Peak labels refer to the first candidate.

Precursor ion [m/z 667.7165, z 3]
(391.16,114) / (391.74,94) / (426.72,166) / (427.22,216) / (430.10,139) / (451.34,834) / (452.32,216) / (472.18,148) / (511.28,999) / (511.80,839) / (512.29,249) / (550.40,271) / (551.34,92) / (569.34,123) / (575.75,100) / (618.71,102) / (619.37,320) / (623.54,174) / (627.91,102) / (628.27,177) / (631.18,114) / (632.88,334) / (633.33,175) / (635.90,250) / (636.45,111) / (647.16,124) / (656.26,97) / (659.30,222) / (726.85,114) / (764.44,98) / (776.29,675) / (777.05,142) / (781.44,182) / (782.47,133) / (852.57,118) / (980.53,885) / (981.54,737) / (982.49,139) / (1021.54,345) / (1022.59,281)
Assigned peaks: y1 = 451.34; y2 = 550.40; y4 = 764.44; y6 = 1021.54; y6(2+) = 511.28; y7(2+) = 575.75; b2 = 569.34; b4 = 781.44; b5 = 852.57; b6 = 980.53; b8(2+) = 619.37; b10(2+) = 726.85; b11(2+) = 776.29; y1 iso1 = 452.32; y6 iso1 = 1022.59
Proposed sequence: (+304.21)-TYVIAQPC(+57.02)VDVK(+304.21)
Est. probability: 99%
Competing matches: none close
Formula: C78[13C]14H151N17[15N]4O25S; Calculated monoisotopic mass: 2000.1262 Da; Share of listed intensity explained: 52%; Cleavages seen: 7 of 11; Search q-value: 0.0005; Order not fixed by the main ion series: T1-Y2, V3-I4, P7-C8, V9-D10

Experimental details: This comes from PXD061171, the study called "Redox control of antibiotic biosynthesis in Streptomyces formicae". Biological source: Streptomyces formicae. Sample details: material: whole-cell biomass; medium: SFM agar; time: 5 days growth. The protease here was trypsin. Spectra were acquired by CID fragmentation; the instrument was Orbitrap Eclipse. The fragment scans are low resolution (about ±0.5 m/z).